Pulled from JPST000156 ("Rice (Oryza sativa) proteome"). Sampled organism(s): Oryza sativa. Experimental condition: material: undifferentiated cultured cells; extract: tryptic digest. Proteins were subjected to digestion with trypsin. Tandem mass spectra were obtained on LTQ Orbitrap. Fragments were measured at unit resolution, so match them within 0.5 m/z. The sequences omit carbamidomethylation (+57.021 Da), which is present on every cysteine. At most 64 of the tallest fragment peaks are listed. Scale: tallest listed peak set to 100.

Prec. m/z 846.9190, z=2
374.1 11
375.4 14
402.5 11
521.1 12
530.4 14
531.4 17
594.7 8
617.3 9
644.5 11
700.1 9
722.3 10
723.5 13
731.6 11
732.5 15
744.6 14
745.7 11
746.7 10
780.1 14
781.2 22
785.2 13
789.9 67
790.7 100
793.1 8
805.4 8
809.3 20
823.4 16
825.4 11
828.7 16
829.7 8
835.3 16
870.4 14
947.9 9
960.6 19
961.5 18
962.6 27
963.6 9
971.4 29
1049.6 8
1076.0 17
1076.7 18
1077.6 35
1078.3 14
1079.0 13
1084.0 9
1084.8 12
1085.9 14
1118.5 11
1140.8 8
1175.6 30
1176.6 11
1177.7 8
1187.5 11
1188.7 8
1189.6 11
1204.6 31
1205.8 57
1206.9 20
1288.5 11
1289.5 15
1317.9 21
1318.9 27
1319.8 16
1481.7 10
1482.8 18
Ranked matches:
- LYQLGFTFTTDMQK	confident, 99%
Mods: none
Elemental formula: C78H117N17O23S
Calculated mass: 1691.8229 Da
Share of listed intensity explained: 24%
Neutral mass: 1691.823 Da
Residues the ladder does not order: Y2-Q3, D11-K14
Ions assigned: y4 (521.1); b6 (722.3); y6 (723.5); y13++ (790.7); b7-H2O (805.4); b7 (823.4); y7 (870.4); y8 (971.4); y9 (1118.5); y10 (1175.6); y10 13C (1176.6); y11 (1288.5)